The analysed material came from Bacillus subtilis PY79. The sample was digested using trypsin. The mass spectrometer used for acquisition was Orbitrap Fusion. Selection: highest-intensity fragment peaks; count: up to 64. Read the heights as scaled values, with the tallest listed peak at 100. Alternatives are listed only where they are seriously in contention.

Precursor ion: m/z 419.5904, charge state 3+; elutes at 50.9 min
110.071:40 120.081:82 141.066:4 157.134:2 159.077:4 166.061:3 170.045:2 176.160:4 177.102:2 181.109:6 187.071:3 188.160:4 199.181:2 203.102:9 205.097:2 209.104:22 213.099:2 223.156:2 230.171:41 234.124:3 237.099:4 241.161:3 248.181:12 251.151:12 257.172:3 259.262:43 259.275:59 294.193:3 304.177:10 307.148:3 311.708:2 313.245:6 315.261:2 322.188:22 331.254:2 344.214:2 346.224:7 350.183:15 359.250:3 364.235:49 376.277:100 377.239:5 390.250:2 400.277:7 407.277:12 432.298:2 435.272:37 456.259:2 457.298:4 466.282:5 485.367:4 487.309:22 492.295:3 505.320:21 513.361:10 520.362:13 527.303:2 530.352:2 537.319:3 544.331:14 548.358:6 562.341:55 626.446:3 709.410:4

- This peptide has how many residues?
  A total of 9 residues.

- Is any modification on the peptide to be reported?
  Yes, it has a TMT 6/10/11-plex tag on K9.

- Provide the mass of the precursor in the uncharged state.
  1255.749 Da; that is (m/z − 1.00728) times 3.

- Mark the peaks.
  y1 at 376.277, y2 at 505.320, y3 at 562.341, y4 at 709.410, b3 at 364.235, b4 at 435.272, b5 at 548.358, y1-NH3 at 359.250, y2-H2O at 487.309, y3-H2O at 544.331, b3-H2O at 346.224, a2 at 199.181, a4 at 407.277, a5 at 520.362, internal GE-CO at 159.077, internal FG-CO at 177.102, internal HA-CO at 181.109, internal GE at 187.071, internal FG at 205.097, internal HA at 209.104, internal LH-CO at 223.156, internal LH at 251.151, internal LHA at 322.188, imm(H) at 110.071, imm(F) at 120.081, cleaved tag at 230.171

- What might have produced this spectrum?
  LLHAIFGEK(+229.16)
Estimated probability: 95%

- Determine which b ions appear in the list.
  b3, b4 and b5.

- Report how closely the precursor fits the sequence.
  From the calculated m/z, 419.5903, an error of +0.2 ppm follows.